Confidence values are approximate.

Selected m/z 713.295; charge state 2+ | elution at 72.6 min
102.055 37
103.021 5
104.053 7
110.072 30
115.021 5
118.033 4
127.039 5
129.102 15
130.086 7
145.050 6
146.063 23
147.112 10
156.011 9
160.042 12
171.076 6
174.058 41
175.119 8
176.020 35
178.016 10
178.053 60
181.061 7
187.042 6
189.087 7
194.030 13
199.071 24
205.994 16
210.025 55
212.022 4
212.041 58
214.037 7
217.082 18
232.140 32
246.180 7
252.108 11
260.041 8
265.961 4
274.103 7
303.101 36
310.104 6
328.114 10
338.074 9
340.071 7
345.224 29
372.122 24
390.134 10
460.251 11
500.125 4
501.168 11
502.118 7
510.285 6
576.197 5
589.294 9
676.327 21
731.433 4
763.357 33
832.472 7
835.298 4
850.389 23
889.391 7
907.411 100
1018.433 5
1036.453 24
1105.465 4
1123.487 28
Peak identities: 102.06 = immonium E | 104.05 = immonium M | 146.06 = a1 | 174.06 = b1 | 175.12 = y1 | 189.09 = ES-CO internal | 199.07 = ES-H2O internal | 217.08 = ES internal | 232.14 = y2 | 274.10 = SEG internal | 303.10 = b2 | 345.22 = y3 | 372.12 = b3-H2O | 390.13 = b3 | 460.25 = y4 | 501.17 = b4-H2O | 576.20 = b5 | 589.29 = y5 | 676.33 = y6 | 763.36 = y7 | 850.39 = y8 | 907.41 = y9 | 1036.45 = y10 | 1105.47 = y11-H2O | 1123.49 = y11
Interpretation: (ac)-MESEGSSSEDIGR, probability 99%
PTMs: acetylation on the N-terminus | Share of listed intensity explained: 54% | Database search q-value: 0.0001 | Precursor neutral mass: 1424.575 Da | Stretches of unproven order: none

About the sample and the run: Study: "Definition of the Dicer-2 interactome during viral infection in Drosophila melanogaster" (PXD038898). The material is from Drosophila melanogaster. The sample: material: whole adult flies; extract: anti-GFP immunoprecipitate. Proteolysis: trypsin. The spectra were recorded on Q Exactive.